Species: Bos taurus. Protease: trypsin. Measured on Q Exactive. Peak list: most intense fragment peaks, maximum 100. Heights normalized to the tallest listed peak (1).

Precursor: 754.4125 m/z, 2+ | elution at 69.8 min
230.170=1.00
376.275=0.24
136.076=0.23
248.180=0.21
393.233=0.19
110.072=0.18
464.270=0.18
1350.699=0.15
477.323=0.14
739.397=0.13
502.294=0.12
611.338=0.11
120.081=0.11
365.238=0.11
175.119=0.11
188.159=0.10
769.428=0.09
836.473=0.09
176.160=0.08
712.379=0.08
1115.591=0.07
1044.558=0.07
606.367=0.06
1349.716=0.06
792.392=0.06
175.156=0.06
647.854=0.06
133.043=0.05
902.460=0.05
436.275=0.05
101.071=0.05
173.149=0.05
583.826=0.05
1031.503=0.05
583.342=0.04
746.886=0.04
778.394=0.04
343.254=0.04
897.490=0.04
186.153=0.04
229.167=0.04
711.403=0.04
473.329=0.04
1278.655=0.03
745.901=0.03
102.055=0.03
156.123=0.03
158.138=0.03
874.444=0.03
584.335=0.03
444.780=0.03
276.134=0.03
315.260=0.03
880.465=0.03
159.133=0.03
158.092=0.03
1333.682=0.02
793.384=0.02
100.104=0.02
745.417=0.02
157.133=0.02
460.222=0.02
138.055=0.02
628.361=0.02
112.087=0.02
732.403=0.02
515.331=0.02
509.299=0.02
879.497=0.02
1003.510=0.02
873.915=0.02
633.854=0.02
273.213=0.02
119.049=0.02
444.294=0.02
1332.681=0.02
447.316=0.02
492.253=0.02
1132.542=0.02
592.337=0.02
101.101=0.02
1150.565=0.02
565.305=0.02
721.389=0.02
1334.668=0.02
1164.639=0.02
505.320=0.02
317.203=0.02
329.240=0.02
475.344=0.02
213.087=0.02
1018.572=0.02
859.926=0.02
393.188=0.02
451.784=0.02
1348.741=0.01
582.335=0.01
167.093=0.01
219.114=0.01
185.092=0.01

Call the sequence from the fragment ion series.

For precursor m/z 754.4125 and charge 2+: neutral mass 1506.810 Da.

Starting from water plus a proton (19.018), the y series reads from the C-terminus:
y1 376.275: +357.257 = K(+229.16)
y2 477.323: +101.048 = T
y3 606.367: +129.044 = E
y4 769.428: +163.061 = Y
y5 897.490: +128.062 = Q
y6 1044.558: +147.068 = F
y7 1115.591: +71.033 = A
What is left from the last y ion to MH+: 392.23 = Y with the terminal +229.16

Starting from a proton (1.007), the b series reads from the N-terminus:
b1 393.233: +392.226 = Y with the terminal +229.16
b2 464.270: +71.037 = A
b3 611.338: +147.068 = F
b4 739.397: +128.059 = Q
b5 902.460: +163.063 = Y
b6 1031.503: +129.043 = E
b7 1132.542: +101.039 = T
Delta (MH+ - H2O - last b): 357.27 = K(+229.16)

(tmt)-YAFQYETK(tmt) is the matched peptide, and its calculated mass is 1506.812 Da.

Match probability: 99%
Fragment matches: 376.28 (y1); 477.32 (y2); 606.37 (y3); 769.43 (y4); 897.49 (y5); 1044.56 (y6); 1115.59 (y7); 393.23 (b1); 464.27 (b2); 611.34 (b3); 739.40 (b4); 902.46 (b5); 1031.50 (b6); 1132.54 (b7); 880.47 (y5-NH3); 721.39 (b4-H2O); 365.24 (a1); 436.28 (a2); 583.34 (a3); 711.40 (a4); 1003.51 (a6); 745.90 (precursor-NH3++); 101.07 (immonium Q); 102.06 (immonium E); 120.08 (immonium F); 136.08 (immonium Y); 230.17 (tag ion)